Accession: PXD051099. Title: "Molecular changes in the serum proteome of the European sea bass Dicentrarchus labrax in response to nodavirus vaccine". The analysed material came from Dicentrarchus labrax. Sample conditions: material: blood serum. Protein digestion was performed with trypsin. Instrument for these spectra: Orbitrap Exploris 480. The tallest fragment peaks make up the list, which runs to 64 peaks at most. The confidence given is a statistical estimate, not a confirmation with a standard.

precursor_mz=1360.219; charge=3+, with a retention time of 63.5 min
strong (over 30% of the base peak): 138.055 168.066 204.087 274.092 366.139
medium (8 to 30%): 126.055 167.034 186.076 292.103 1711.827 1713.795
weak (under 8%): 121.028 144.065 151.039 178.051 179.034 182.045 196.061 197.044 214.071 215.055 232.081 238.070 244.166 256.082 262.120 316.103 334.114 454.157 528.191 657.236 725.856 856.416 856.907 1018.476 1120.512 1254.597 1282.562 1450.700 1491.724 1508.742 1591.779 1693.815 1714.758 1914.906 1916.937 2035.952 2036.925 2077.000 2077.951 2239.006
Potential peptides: unknown
Observed mass: 4077.635 Da